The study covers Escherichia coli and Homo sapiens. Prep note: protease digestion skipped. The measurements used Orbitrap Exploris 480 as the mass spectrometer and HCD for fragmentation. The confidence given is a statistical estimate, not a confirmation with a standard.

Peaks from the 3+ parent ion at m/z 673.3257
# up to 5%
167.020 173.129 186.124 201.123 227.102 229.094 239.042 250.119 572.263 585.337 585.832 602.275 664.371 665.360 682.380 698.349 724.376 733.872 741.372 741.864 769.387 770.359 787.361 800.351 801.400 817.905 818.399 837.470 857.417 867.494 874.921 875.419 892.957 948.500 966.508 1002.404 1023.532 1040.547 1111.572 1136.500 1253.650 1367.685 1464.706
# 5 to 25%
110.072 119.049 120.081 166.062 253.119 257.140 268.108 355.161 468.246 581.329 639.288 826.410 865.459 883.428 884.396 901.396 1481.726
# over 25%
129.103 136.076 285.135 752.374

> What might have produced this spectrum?
1. FHPEQLITGKEDAANNYA | 99%

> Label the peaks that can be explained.
110.072 (immonium H), 120.081 (immonium F), 136.076 (immonium Y), 186.124 (int. GK), 227.102 (int. PE), 229.094 (int. NN), 253.119 (y2), 257.140 (a2), 285.135 (b2), 355.161 (int. PEQ), 468.246 (int. PEQL), 581.329 (int. PEQLI), 639.288 (b5), 682.380 (int. PEQLIT), 698.349 (b12++), 724.376 (a6), 733.872 (b13++), 752.374 (b6), 769.387 (b14++), 826.410 (b15++), 865.459 (b7), 874.921 (b16-NH3++), 875.419 (b16-NH3++ 13C), 883.428 (b16++), 948.500 (b8-H2O), 966.508 (b8), 1023.532 (b9)

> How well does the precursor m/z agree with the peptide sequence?
Expected m/z 673.3253; deviation +0.6 ppm.